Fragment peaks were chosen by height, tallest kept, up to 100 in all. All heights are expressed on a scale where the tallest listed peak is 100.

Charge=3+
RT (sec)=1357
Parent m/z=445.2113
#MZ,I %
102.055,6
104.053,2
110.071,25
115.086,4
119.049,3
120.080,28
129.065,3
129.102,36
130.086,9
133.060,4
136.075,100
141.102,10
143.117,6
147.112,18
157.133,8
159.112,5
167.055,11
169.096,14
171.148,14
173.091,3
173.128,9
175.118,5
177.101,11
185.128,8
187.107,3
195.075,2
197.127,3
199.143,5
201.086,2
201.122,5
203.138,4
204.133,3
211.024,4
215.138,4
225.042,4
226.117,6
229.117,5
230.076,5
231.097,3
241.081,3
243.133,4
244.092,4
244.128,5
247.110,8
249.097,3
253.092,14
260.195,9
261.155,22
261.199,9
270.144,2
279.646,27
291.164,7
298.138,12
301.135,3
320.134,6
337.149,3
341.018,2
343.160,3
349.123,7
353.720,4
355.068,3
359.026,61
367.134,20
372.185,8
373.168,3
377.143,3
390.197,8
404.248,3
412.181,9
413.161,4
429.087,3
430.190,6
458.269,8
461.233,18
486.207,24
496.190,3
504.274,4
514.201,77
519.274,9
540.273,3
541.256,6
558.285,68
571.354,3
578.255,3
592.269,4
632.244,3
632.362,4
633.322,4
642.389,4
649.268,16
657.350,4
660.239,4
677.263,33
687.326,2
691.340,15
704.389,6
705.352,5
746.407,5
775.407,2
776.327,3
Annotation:
imm E: 102.055
imm H: 110.071
imm F: 120.080
y1-H2O: 129.102
y1-NH3: 130.086
imm Y: 136.075
int. PA-CO: 141.102
y1: 147.112
int. PA: 169.096
int. AE-CO: 173.091
int. VP: 197.127
int. AE: 201.086
int. DN: 230.076
int. EN: 244.092
y2-NH3: 244.128
b2: 253.092
y2: 261.155
y5(2+): 279.646
int. PAE: 298.138
b3-H2O: 349.123
b3: 367.134
y3-H2O: 372.185
y3-NH3: 373.168
int. DNF: 377.143
y3: 390.197
int. PAEN: 412.181
y4: 461.233
a4: 486.207
b4-H2O: 496.190
b4: 514.201
y5-H2O: 540.273
y5-NH3: 541.256
y5: 558.285
a5: 649.268
y6: 657.350
b5-NH3: 660.239
b5: 677.263
b6: 776.327
Peptide candidates:
1. HDNFYVPAENK (99%)
Modifications: none | Molecular formula: C60H84N16O19 | Calculated mass: 1332.6099 Da | Share of listed intensity explained: 64% | Bonds covered: 9 of 10 | Protein: Large ribosomal subunit protein uL30 (LOC116297251, A0A6P8I9H4) | Precursor neutral mass: 1332.612 Da | Residues whose order the peaks leave open: H1-D2

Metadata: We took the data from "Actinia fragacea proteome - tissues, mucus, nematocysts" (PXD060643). The sample was prepared from Actinia fragacea. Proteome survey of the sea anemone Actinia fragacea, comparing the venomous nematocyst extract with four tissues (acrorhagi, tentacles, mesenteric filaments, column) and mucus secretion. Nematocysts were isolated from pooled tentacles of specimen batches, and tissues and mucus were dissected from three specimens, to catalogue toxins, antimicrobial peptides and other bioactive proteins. Sample conditions: extract: SDT buffer protein extract, trypsin digest. The peptides result from digestion with trypsin. The instrument was Q Exactive HF.